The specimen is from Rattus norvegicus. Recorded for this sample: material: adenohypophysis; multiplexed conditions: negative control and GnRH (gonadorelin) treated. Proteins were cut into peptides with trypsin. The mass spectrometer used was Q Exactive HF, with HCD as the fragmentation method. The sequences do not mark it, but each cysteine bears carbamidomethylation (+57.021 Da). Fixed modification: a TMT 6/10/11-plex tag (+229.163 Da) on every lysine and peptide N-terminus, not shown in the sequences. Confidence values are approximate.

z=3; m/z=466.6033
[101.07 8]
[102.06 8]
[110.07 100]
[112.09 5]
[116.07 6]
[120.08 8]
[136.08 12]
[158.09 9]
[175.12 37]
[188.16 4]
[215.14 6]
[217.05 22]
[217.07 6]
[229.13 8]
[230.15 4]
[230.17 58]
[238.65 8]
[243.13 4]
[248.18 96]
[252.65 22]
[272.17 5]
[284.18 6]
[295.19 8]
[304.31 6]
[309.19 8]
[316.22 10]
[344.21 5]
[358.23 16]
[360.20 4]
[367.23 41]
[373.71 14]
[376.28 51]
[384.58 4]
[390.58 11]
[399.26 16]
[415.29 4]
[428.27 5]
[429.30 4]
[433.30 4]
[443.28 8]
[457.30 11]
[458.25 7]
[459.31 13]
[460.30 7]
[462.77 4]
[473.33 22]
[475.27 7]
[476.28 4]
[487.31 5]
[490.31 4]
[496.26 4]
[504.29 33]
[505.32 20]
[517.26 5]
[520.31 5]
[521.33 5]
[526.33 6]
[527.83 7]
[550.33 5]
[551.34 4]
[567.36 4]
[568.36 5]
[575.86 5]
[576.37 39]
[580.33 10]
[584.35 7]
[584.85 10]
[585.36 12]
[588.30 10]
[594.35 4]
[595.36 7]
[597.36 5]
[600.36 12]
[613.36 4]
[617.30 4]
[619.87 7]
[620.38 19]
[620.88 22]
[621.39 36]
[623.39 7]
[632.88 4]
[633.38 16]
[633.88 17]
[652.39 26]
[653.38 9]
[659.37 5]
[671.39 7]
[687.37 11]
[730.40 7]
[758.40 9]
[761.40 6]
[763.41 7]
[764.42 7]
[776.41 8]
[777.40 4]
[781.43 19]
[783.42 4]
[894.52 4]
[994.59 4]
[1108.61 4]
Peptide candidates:
1) HHLEFEK, 99%
Modified residues: only the fixed ones
Theoretical neutral mass: 1396.7869 Da
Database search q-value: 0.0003
Organism: Rattus norvegicus
What each peak is: 110.07 (imm H) | 230.17 (whole tag) | 376.28 (y1) | 367.23 (b1) | 504.29 (b2) | 652.39 (y3) | 252.65 (b2^2) | 505.32 (y2) | 781.43 (y4) | 373.71 (b4^2) | 102.06 (imm E) | 120.08 (imm F) | 309.19 (b3^2) | 487.31 (y2-18) | 894.52 (y5)